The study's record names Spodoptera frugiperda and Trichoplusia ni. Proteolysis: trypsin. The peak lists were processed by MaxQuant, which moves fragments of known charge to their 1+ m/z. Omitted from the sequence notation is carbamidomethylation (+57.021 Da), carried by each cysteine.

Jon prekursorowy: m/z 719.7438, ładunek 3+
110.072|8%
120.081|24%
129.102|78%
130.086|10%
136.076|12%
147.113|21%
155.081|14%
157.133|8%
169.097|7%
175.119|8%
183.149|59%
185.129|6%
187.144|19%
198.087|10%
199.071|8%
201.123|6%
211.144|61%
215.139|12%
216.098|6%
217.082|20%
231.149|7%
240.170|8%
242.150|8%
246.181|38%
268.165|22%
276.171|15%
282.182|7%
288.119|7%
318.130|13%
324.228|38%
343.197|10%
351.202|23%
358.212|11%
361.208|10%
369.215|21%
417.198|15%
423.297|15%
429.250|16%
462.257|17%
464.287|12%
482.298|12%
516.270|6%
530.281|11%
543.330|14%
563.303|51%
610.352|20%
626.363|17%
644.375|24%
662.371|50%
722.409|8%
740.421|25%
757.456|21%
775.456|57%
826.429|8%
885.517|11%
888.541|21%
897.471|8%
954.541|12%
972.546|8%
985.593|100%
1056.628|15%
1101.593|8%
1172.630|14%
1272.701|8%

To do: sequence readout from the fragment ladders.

The precursor m/z of 719.7438 at charge 3+ translates to a neutral mass of 2156.210 Da.

Stepping through the y ions from the C-terminus, beginning from water plus a proton (19.018):
y1 147.113: +128.095 = K
y2 246.181: +99.068 = V
y3 361.208: +115.027 = D
y4 462.257: +101.049 = T
y5 563.303: +101.046 = T
y6 662.371: +99.068 = V
y7 775.456: +113.085 = L/I
y8 888.541: +113.085 = L/I
y9 985.593: +97.052 = P
y10 1056.628: +71.035 = A
y12 1272.701: +216.073 = tentatively D + T, or E + S, order unknown
The gap from the last y ion to the whole peptide (MH+) is 884.52, which corresponds to a gap (residues unknown)

b ladder (N-terminus first), start = proton (1.007):
b2 276.171: +275.164 = tentatively F + K, order unknown
b ion 543.330: +267.159 = a gap (residues unknown)
b ion 644.375: +101.045 = T
b ion 757.456: +113.081 = L/I
b ion 885.517: +128.061 = Q
b ion 972.546: +87.029 = S
b ion 1101.593: +129.047 = E
b ion 1172.630: +71.037 = A

Combined: {275.164}{267.159}TLQSEAPLLVTTDVK. These steps give only the mass of each gap. Leu and Ile weigh the same, so both are written L.

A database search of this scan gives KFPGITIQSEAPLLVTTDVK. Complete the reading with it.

Gap 275.164 -> KF (275.163)
Gap 267.159 -> PGI (267.158)
Calculated mass 2156.209 Da; observed 2156.210 Da.

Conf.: 0.99
Assigned peaks:
Imm-F: 120.081
y1-H2O: 129.102
y1-NH3: 130.086
y1: 147.113
internal PG: 155.081
internal AP: 169.097
internal PL-CO: 183.149
internal IT-CO: 187.144
internal QS-H2O: 198.087
internal SE-H2O: 199.071
internal VT: 201.123
internal PL: 211.144
internal IT: 215.139
internal QS: 216.098
internal SE: 217.082
internal IQ: 242.150
y2: 246.181
internal PGI: 268.165
b2: 276.171
internal APL: 282.182
internal SEA: 288.119
internal TTD: 318.130
internal PLL: 324.228
y3-H2O: 343.197
y3: 361.208
internal PGIT: 369.215
internal VTTD: 417.198
internal PLLV: 423.297
y4: 462.257
internal PGITI: 482.298
b5: 543.330
y5: 563.303
internal PGITIQ: 610.352
b6-H2O: 626.363
b6: 644.375
y6: 662.371
b7: 757.456
y7: 775.456
b8: 885.517
y8: 888.541
b9-H2O: 954.541
b9: 972.546
y9: 985.593
y10: 1056.628
b10: 1101.593
b11: 1172.630
y12: 1272.701